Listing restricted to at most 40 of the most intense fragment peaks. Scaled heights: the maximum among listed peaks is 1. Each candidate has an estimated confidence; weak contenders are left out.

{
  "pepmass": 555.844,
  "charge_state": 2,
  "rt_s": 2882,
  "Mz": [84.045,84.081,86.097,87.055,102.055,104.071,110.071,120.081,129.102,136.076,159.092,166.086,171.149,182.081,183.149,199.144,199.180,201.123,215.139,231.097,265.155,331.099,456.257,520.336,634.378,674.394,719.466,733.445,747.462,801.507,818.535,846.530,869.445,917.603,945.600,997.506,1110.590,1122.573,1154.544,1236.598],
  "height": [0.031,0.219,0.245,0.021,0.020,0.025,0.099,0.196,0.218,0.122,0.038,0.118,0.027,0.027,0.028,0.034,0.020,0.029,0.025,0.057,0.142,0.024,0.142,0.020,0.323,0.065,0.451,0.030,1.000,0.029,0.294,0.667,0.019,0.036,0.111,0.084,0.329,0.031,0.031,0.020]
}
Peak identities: 86.097 [Imm-L/I]; 87.055 [Imm-N]; 110.071 [Imm-H]; 120.081 [Imm-F]; 166.086 [y1]; 171.149 [internal-VV-CO]; 199.144 [internal-VV]; 199.180 [a2]; 265.155 [y2]; 520.336 [b4]; 634.378 [b5]; 719.466 [a6]; 747.462 [b6]; 818.535 [a7]; 846.530 [b7]; 917.603 [a8]; 945.600 [b8]
Matches:
1. LIRHNLVVF (very high, 99%)
Protein: Intraflagellar transport protein 56 (IFT56, A0AVF1); Position in protein: 259-267; Species: Homo sapiens; Observed mass: 1109.673 Da; Order not fixed by the main ion series: L1-H4

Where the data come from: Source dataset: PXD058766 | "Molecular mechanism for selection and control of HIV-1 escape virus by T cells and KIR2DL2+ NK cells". Species listed for the study: Homo sapiens and Human immunodeficiency virus 1. Conditions of this sample: strain: CD4.221-C*12:02; material: B lymphoblastoid cells; treatment: HIV-1 NL4-3 PolV472A infection; genotype: virus Pol V472A mutant; time: 3 days post infection; extract: HLA class I peptides (W6/32 immunoprecipitation); fraction: odd fraction pool. No protease was added before measurement. Acquired on Q Exactive HF.